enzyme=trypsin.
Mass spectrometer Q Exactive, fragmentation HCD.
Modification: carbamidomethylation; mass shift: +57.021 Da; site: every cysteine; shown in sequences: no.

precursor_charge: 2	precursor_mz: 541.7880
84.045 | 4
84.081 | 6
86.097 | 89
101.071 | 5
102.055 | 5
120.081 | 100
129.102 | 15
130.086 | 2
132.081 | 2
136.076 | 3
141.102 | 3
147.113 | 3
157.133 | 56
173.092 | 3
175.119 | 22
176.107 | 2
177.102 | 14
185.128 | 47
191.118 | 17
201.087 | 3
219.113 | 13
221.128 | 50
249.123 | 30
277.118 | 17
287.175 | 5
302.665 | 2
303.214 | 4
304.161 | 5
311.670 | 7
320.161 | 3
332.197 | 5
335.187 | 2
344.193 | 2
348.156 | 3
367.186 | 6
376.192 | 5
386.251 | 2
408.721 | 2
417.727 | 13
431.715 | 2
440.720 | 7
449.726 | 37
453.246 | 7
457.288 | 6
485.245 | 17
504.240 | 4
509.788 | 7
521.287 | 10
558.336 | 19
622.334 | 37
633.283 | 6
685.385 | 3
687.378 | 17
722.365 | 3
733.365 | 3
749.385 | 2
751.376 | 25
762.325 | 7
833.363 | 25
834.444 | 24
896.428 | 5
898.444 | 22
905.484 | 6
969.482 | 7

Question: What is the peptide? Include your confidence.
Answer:
#1 LAFETAM[Oxidation]KR | 0.99

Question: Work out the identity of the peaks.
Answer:
120.081,imm. F
86.097,imm. L/I
157.133,a2
185.128,b2
622.334,y5
449.726,y7^2
249.123,int. FE-CO
751.376,y6
834.444,y7-CH4SO
175.119,y1
898.444,y7
558.336,y5-CH4SO
485.245,y8^2
687.378,y6-CH4SO
277.118,int. FE
191.118,int. AF-CO
417.727,y7-CH4SO^2
219.113,int. AF
521.287,y4
311.670,y5^2
440.720,y7-H2O^2
509.788,parent-CH4SO^2
453.246,y8-CH4SO^2
969.482,y8
84.081,imm. K-NH3
457.288,y4-CH4SO
905.484,y8-CH4SO
367.186,y6-H2O^2
376.192,y6^2
332.197,b3
102.055,imm. E
303.214,y2
84.045,imm. E-H2O
733.365,y6-H2O
173.092,int. TA
348.156,int. AFE
344.193,y6-CH4SO^2
302.665,y5-H2O^2
386.251,y3-CH4SO

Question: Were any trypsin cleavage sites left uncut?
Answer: It contains 1, located after K8.

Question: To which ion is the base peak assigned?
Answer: m/z 120.081 is due to imm. F, that is, the immonium ion of phenylalanine.

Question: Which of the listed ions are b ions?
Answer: b2 and b3.

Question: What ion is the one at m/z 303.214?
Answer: Identity of m/z 303.214: y2 - the last 2 residues (KR), charge 1+.